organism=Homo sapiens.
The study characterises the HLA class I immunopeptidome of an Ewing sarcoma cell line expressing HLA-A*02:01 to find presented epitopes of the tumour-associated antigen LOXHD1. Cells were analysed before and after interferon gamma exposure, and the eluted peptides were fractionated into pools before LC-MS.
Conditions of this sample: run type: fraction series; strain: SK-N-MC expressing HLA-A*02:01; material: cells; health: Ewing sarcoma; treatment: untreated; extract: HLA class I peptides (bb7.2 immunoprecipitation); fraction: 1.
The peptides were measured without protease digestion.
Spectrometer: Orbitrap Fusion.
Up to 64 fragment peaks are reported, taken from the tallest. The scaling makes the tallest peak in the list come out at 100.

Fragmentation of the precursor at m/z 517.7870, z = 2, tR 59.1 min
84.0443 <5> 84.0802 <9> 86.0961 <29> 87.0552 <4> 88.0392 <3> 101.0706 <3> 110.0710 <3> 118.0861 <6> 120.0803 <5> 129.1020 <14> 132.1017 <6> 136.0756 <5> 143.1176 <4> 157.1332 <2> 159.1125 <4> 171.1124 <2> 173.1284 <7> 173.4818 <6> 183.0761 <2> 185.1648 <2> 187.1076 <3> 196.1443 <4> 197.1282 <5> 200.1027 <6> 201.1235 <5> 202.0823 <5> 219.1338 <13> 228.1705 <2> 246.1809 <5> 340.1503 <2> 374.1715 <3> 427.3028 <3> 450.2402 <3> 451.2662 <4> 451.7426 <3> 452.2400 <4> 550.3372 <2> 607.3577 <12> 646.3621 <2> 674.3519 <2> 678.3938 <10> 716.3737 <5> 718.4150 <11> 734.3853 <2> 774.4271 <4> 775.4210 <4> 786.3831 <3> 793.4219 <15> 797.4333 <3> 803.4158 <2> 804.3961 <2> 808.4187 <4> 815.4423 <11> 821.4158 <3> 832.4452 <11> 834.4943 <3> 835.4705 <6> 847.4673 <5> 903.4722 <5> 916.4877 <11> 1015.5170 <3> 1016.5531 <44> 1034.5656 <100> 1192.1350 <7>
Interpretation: QLDAGVRYL
Probability: 99%
Alternatives: nothing close
Mods: none | Chemical formula: C46H75N13O14 | Theoretical neutral mass: 1033.5556 Da | Precursor error: +3.7 ppm | Explained intensity: 43% | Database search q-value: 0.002 | Source protein: PI-PLC X domain-containing protein 1 (PLCXD1, Q9NUJ7)
Matched peaks:
84.0443: immonium Q-NH3
86.0961: immonium L/I
88.0392: immonium D
101.0706: a1
132.1017: y1
136.0756: immonium Y
340.1503: b3-NH3
451.2662: y3
452.2400: b8^2+
550.3372: y4
607.3577: y5
678.3938: y6
775.4210: y7-H2O
793.4219: y7
903.4722: b8
1034.5656: prec